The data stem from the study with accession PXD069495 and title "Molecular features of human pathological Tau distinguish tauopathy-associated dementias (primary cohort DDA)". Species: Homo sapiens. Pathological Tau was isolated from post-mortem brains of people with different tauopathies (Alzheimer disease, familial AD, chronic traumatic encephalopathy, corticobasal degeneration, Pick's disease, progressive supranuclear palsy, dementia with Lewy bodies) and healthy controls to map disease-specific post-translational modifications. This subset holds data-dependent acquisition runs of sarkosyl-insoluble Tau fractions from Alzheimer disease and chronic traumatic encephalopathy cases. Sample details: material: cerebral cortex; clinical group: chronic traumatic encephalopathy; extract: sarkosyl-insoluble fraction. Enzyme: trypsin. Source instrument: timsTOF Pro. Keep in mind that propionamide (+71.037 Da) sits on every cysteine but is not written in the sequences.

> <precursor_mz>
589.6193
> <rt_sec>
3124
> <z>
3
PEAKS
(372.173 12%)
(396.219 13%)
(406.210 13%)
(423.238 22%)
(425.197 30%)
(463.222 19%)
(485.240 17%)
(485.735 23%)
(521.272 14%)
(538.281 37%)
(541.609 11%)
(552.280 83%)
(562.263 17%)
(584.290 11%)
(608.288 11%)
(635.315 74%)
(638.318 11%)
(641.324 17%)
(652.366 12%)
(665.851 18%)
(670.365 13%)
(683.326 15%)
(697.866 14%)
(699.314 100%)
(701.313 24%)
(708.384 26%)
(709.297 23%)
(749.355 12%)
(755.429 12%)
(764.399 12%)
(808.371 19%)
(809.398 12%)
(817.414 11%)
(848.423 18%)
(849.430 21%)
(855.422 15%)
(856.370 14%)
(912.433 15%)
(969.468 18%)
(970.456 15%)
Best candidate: LCHLLGM[+15.9949]NVM[+15.9949]EFTR
How sure: 0.99
Molecular formula: C75H123N21O22S3; Explained intensity: 55%; Bonds covered: 8 of 13; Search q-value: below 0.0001; Protein's organism: Homo sapiens; Order not fixed by the main ion series: L1-H3, L5-G6, F12-R14
Assigned peaks:
699.314,y5
552.280,y4
635.315,y5-CH4SO
538.281,b4
425.197,b3
708.384,b6
423.238,y3
969.468,b8
848.423,y7-CH4SO
485.240,b8++
912.433,y7
855.422,b7
406.210,y3-NH3
608.288,b10++